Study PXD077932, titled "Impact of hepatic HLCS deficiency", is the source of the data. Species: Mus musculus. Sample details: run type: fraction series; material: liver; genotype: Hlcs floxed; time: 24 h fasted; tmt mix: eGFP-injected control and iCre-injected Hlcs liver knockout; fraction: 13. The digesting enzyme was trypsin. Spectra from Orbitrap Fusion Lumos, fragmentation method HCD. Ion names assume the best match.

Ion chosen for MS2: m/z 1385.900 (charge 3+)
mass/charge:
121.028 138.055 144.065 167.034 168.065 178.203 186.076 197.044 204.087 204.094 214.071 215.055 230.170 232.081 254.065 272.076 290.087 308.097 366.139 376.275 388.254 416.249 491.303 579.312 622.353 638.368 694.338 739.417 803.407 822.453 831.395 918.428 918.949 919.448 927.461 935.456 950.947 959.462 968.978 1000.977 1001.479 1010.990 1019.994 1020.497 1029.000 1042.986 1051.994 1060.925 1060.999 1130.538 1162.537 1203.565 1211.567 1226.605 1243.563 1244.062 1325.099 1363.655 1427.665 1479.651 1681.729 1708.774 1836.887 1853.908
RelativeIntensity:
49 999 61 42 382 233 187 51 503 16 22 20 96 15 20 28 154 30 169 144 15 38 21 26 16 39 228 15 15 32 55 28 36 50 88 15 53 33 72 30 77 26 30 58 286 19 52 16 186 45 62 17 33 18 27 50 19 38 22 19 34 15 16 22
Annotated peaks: y(1) (376.275); y(2) (491.303); y(3) (638.368); y(4) (739.417); b(1) (416.249); b(2) (579.312); b(3) (694.338); b(4) (831.395); b(5) (918.428); y(5)-CH4SO (822.453); a(1) (388.254); a(4) (803.407); HexNAc fragment oxonium (138.055); HexNAc fragment oxonium (144.065); HexNAc-2H2O oxonium (168.065); HexNAc-H2O oxonium (186.076); HexNAc oxonium (204.087); NeuGc-H2O oxonium (290.087); NeuGc oxonium (308.097); HexHexNAc oxonium (366.139); Y0 2+ (959.462); Y1 2+ (1060.999); Y2 2+ (1162.537); Y3 2+ (1243.563); whole tag (230.170); Y3 2+ isotope (1244.062)
Candidate peptides: {"[TMT6plex]-WYDHSN[Glycan:HexNAc4Hex5NeuGc2]M[Oxidation]TFDK[TMT6plex] as its M+1 isotope": "90%"}
Monoisotopic mass: 4153.6756 Da | Share of listed intensity explained: 68% | Bonds covered: 9 of 10 | Species: Mus musculus | Precursor neutral mass: 4154.678 Da (M+1 peak) | Order not fixed by the main ion series: N6-M7